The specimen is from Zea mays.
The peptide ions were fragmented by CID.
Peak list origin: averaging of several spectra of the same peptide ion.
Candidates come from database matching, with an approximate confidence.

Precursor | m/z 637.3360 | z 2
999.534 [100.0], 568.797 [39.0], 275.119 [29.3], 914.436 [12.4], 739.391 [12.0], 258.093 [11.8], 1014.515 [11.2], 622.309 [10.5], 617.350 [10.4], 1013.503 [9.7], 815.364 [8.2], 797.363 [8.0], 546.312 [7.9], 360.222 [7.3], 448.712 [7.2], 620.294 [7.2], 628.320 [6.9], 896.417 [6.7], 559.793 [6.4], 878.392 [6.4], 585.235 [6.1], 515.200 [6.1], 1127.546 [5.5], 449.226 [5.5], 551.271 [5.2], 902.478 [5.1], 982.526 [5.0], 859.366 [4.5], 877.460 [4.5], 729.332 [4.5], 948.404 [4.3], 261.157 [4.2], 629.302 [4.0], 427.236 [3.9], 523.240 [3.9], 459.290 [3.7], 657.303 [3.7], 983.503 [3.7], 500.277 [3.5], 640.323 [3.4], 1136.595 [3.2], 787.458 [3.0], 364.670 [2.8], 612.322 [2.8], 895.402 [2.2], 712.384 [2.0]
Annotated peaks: 261.157 -> y2+ | 275.119 -> b2+ | 360.222 -> y3+ | 364.670 -> b7++ | 448.712 -> b9-H2O++ | 459.290 -> y4+ | 500.277 -> y10++ | 546.312 -> y5+ | 559.793 -> y11-H2O++ | 568.797 -> y11++ | 617.350 -> y6+ | 628.320 -> prec-H2O++ | 629.302 -> a6+ | 657.303 -> b6+ | 787.458 -> y8+ | 797.363 -> b8-H2O+ | 815.364 -> b8+ | 896.417 -> b9-H2O+ | 902.478 -> y9+ | 914.436 -> b9+ | 982.526 -> y10-NH3+ | 999.534 -> y10+ | 1013.503 -> b10+ | 1014.515 -> b10+ isotope | 1127.546 -> b11+ | 1136.595 -> y11+
What it could be: {"HHPDAVASVVNK": 0.99}
PTMs: none
Molecular formula: C55H88N18O17
Calculated mass: 1272.6575 Da